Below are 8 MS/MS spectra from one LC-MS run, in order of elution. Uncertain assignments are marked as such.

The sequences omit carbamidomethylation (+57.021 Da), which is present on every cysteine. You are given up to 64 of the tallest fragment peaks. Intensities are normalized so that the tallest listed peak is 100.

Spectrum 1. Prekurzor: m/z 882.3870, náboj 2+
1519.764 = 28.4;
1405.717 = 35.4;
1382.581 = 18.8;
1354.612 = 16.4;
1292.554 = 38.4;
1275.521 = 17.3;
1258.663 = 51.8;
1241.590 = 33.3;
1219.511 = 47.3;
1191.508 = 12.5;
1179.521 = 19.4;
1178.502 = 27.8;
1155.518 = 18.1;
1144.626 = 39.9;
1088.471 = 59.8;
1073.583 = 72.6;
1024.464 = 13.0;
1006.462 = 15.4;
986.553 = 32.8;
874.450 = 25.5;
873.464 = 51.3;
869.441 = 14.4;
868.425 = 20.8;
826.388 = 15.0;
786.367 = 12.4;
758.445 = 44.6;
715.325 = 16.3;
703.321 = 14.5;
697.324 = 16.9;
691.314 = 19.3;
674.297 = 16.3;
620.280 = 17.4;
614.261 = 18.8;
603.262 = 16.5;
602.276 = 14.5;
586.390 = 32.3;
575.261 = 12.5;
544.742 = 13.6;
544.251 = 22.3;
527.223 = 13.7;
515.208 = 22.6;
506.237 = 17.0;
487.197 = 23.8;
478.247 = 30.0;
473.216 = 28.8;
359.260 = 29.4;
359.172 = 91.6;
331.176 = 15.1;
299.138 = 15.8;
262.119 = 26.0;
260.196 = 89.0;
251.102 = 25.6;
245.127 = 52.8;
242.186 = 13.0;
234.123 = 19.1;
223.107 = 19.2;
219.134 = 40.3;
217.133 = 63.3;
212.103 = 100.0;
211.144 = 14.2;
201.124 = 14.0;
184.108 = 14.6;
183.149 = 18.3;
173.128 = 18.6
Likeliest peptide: M[+15.9949]TTHPIEFDMYYSL
ID confidence: 90%
Calculated monoisotopic mass: 1762.7582 Da
Share of listed intensity explained: 15%
Species: Cupriavidus metallidurans
Observed mass: 1762.759 Da
Annotation:
ion	m/z
y2+	219.134
b4+	487.197
b6+	697.324
b7+	826.388
b9+	1088.471
b9++	544.742
b10+	1219.511
b11+	1382.581
y2-H2O+	201.124
b10-CH4SO+	1155.518

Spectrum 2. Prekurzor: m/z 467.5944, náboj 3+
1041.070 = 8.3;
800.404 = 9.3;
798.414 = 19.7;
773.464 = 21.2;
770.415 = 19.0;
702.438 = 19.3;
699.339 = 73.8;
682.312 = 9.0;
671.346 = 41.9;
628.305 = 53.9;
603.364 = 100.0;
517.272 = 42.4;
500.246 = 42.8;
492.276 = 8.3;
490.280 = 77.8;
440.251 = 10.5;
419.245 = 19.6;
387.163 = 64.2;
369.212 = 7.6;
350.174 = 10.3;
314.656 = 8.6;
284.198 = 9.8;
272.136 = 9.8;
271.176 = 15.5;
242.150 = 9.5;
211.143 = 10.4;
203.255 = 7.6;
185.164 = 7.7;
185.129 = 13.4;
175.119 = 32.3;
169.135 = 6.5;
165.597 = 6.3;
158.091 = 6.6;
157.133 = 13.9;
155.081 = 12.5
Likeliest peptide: RDDLQAVIAMLR
ID confidence: 99%
Calculated monoisotopic mass: 1399.7606 Da
Share of listed intensity explained: 83%
Species: Cupriavidus metallidurans
Observed mass: 1399.761 Da
Annotation:
ion	m/z
y1+	175.119
y3+	419.245
y4+	490.280
y5+	603.364
y6+	702.438
y7+	773.464
b2+	272.136
b3+	387.163
b4+	500.246
b5+	628.305
b5++	314.656
b6+	699.339
b6++	350.174
b7+	798.414
y1-NH3+	158.091
y2-NH3+	271.176
b6-NH3+	682.312
a6+	671.346
a7+	770.415
internal IA-CO	157.133
internal IA	185.129
internal LQ	242.150
internal AVI	284.198

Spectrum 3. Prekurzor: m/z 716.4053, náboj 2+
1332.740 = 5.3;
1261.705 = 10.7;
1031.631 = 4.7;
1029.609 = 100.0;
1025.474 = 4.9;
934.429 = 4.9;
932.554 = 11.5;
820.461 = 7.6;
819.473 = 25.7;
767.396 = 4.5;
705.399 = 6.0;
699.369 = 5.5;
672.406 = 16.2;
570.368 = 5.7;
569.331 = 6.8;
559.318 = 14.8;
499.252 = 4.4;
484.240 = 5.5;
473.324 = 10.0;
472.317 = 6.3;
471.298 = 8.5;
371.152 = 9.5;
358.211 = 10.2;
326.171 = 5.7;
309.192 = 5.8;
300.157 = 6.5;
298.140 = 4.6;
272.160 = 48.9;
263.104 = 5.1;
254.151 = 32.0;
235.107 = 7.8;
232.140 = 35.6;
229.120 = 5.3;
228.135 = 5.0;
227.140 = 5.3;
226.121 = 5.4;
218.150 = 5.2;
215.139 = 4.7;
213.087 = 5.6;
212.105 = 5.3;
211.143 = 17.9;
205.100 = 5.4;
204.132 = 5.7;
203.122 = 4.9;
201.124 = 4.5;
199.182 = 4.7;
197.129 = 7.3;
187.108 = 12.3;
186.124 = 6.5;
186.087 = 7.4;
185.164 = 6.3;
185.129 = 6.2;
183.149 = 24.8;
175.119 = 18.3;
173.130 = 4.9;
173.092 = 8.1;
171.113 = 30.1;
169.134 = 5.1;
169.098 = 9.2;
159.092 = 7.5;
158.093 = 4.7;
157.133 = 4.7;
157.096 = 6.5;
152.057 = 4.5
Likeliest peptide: VATMPLFLVIDGR
ID confidence: 99%
Calculated monoisotopic mass: 1430.7956 Da
Share of listed intensity explained: 63%
Species: Cupriavidus metallidurans
Observed mass: 1430.796 Da
Annotation:
ion	m/z
y1+	175.119
y2+	232.140
y5+	559.318
y6+	672.406
y7+	819.473
y8+	932.554
y9+	1029.609
y11+	1261.705
y12+	1332.740
b2+	171.113
b3+	272.160
y1-NH3+	158.093
b3-H2O+	254.151
internal AT	173.092
internal PL-CO	183.149
internal ID-CO	201.124
internal PL	211.143
internal ID	229.120
internal PLF	358.211
internal PLFL	471.298
internal PLFLV	570.368

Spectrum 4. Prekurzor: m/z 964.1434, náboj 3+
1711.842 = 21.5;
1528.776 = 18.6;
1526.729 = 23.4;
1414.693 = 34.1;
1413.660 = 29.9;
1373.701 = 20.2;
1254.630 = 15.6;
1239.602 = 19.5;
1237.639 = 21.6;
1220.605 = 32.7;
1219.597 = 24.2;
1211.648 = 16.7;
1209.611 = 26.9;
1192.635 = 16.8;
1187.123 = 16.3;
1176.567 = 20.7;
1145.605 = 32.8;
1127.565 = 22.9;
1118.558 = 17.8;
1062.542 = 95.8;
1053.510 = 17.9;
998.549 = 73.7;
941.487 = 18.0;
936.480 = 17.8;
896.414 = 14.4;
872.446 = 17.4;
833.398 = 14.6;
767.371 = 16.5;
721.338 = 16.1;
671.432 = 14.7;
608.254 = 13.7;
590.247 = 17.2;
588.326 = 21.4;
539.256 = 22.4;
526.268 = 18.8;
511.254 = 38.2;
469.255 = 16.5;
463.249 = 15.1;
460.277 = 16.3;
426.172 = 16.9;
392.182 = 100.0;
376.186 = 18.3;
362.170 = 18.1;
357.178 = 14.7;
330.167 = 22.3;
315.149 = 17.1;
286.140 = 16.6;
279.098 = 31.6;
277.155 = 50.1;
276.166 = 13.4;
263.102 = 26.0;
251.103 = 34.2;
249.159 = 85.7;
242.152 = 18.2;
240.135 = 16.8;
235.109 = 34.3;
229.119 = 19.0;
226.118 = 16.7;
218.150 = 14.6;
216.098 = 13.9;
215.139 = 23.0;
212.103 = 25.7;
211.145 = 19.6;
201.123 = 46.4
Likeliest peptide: YLDFVQGWAVNALGHSNEGMIQALEK
ID confidence: 90%
Calculated monoisotopic mass: 2889.4120 Da
Share of listed intensity explained: 34%
Species: Cupriavidus metallidurans
Observed mass: 2889.408 Da
Annotation:
ion	m/z
y4+	460.277
y5+	588.326
y11+	1219.597
y13+	1413.660
y16+	1711.842
y18++	941.487
b2+	277.155
b3+	392.182
b4+	539.256
y8-NH3+	872.446
y21-NH3++	1118.558
a2+	249.159
a4+	511.254
internal ALG	242.152
internal DFV	362.170
internal LDF	376.186
y11+ isotope	1220.605

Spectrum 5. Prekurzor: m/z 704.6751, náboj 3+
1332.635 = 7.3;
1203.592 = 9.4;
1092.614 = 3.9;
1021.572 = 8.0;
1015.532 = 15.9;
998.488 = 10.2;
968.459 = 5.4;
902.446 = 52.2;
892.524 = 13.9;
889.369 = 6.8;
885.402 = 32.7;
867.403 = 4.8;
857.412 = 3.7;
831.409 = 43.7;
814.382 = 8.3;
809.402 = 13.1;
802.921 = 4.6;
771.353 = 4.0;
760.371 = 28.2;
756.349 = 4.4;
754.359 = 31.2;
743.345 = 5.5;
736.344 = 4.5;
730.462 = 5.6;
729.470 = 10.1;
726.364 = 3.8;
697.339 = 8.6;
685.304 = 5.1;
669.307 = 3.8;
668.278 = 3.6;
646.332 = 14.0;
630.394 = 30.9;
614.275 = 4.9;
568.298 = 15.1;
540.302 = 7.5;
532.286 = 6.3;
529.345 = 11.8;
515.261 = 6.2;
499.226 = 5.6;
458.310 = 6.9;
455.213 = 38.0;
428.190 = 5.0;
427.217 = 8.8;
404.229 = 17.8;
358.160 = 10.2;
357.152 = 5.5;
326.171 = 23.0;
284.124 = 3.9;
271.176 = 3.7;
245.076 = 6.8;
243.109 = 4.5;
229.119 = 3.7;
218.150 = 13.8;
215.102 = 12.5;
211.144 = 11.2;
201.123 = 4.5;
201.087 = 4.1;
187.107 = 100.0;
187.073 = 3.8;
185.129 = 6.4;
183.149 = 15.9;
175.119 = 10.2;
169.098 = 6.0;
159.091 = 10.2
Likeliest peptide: LDDAGM[+15.9949]AAQMAEYVTAAVLR
ID confidence: 75%
Competing matches: LDDAGMAAQM[+15.9949]AEYVTAAVLR, 15%
The doubt is over which residue is modified.
Species: Cupriavidus metallidurans
Observed mass: 2111.003 Da
Annotation (first sequence):
ion	m/z
y1+	175.119
y4+	458.310
y5+	529.345
y6+	630.394
y7+	729.470
y8+	892.524
y9+	1021.572
y10+	1092.614
b2+	229.119
b9+	889.369
y2-NH3+	271.176
a2+	201.123
Probable co-eluting peptide: DVPLDEIEGMLAANNQWAK, 3+, precursor 705.35. Ions: b2+ 215.102, y2+ 218.150, y3+ 404.229, y4+ 532.286, y5+ 646.332, b6+ 669.307, y6+ 760.371, y7+ 831.409, y8+ 902.446, b9+ 968.459, y9+ 1015.532, y11+ 1203.592, y12+ 1332.635

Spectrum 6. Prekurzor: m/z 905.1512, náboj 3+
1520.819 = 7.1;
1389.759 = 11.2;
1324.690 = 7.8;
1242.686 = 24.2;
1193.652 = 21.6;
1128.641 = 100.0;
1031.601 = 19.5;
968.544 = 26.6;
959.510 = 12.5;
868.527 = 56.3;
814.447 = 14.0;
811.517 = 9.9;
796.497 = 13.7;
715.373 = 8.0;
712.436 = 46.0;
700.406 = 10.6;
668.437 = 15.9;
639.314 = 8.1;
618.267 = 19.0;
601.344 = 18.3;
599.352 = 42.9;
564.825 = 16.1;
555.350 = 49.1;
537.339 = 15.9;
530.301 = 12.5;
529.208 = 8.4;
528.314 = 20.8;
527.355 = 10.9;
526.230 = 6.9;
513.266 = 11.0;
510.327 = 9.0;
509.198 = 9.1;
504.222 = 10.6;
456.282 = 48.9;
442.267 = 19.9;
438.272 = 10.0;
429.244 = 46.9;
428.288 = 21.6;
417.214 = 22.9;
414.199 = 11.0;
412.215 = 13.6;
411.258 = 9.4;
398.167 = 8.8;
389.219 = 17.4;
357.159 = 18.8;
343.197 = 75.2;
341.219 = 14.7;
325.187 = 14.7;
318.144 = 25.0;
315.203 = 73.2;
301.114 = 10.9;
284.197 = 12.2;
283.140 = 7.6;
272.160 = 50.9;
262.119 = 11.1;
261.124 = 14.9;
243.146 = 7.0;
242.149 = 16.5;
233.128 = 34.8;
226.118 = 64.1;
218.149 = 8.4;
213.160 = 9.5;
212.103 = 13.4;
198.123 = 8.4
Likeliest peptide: TGLAIVLQGDPQMFNPYGVIAVNPAK
ID confidence: 99%
Calculated monoisotopic mass: 2712.4309 Da
Share of listed intensity explained: 86%
Species: Cupriavidus metallidurans
Observed mass: 2712.432 Da
Annotation:
ion	m/z
y2+	218.149
y3+	315.203
y4+	429.244
y5+	528.314
y6+	599.352
y7+	712.436
y9+	868.527
y10+	1031.601
y11+	1128.641
y11++	564.825
y12+	1242.686
y13+	1389.759
b3+	272.160
b4+	343.197
b5+	456.282
b6+	555.350
b7+	668.437
b8+	796.497
b10+	968.544
b12+	1193.652
b13+	1324.690
y4-NH3+	412.215
b4-H2O+	325.187
b5-H2O+	438.272
b6-H2O+	537.339
a5+	428.288
a6+	527.355
internal PQ-CO	198.123
internal NP	212.103
internal IV	213.160
internal PQ	226.118
internal PY-CO	233.128
internal LQ	242.149
internal PY	261.124
internal FN	262.119
internal NPA	283.140
internal AIV	284.197
internal QGD	301.114
internal PYG	318.144
internal VLQ	341.219
internal PQM	357.159
internal QGDP	398.167
internal LQGD	414.199
internal PYGV	417.214
internal PYGVI	530.301
internal PQMFN	618.267

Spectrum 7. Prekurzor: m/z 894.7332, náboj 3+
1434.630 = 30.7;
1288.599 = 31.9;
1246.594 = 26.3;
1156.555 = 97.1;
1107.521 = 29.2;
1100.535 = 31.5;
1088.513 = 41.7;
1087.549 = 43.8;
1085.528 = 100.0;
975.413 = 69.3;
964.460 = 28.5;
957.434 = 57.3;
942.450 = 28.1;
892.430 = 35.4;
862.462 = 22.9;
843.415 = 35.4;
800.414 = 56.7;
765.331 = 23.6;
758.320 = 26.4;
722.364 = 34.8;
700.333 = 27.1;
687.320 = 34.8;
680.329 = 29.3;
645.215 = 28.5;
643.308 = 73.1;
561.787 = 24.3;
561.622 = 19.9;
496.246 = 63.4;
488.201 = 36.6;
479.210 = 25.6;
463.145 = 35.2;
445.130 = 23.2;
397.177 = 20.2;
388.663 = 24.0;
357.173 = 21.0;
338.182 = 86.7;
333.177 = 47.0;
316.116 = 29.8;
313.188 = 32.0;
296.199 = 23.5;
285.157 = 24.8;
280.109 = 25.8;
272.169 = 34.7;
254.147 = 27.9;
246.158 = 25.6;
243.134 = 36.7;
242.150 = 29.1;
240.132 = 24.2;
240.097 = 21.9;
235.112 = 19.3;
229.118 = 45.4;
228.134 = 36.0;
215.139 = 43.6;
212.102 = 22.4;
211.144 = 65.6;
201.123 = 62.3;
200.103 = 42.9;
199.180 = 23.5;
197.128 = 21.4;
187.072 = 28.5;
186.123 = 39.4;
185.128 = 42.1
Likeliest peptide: EAM[+15.9949]DEALQALCFMAGANSIFYGEK
ID confidence: 90%
Calculated monoisotopic mass: 2681.1812 Da
Share of listed intensity explained: 32%
Species: Cupriavidus metallidurans
Observed mass: 2681.178 Da
Annotation:
ion	m/z
y3+	333.177
y4+	496.246
y5+	643.308
y7+	843.415
y10+	1085.528
y11+	1156.555
b4+	463.145
b9+	975.413
b10+	1088.513
y4-NH3+	479.210
b4-H2O+	445.130
b6-H2O+	645.215
internal AGA	200.103
internal ALQ	313.188
internal DEA	316.116

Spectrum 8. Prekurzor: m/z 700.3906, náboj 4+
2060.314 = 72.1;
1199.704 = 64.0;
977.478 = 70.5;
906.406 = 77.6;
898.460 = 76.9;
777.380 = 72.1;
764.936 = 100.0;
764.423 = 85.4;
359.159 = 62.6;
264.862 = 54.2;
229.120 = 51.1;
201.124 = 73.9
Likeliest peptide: LAEVIEGADIFLGLSAAGVLKPEMVQK
ID confidence: 60%
Observed mass: 2797.533 Da
Annotation:
ion	m/z
y11+	1199.704
y15++	764.423
b9+	898.460

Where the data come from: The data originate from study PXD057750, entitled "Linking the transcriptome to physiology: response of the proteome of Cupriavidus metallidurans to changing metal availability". Sample: Cupriavidus metallidurans CH34. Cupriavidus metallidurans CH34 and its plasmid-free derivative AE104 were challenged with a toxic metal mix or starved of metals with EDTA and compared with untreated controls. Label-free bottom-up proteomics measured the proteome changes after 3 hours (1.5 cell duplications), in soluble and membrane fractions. Experimental condition: medium: Tris-buffered mineral salt medium with sodium gluconate. Proteins were cut into peptides with trypsin. MS/MS on Orbitrap Exploris 480, fragmentation by HCD.